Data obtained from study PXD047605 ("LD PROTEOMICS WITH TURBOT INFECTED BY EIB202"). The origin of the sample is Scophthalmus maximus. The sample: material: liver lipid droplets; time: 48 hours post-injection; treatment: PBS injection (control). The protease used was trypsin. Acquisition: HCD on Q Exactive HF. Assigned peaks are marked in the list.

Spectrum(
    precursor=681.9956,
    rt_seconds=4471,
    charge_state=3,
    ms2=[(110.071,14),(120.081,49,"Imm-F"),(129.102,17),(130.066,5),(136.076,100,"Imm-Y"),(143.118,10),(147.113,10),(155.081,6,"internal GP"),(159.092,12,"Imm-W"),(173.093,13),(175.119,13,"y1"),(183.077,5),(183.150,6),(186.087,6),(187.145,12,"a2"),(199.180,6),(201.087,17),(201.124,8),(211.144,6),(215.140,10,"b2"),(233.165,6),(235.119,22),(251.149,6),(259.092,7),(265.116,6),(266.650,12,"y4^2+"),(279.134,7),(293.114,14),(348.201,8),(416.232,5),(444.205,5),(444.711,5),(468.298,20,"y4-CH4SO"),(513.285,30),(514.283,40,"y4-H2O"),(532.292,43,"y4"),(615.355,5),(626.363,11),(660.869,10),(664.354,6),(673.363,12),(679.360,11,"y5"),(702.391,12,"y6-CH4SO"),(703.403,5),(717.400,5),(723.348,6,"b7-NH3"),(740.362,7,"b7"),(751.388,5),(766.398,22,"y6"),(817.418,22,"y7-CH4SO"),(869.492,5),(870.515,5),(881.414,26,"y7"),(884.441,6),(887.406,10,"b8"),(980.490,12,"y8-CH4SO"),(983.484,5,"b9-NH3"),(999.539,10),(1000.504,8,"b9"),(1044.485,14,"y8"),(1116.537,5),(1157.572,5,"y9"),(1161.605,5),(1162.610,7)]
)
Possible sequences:
1. ITNGPWAM(ox)LYDSFPM(ox)IR (confidence 99%)
Formula: C93H138N22O26S2; Theoretical neutral mass: 2042.9594 Da; Precursor error: +2.7 ppm; Share of listed intensity explained: 58%; Cleavages seen: 9 of 16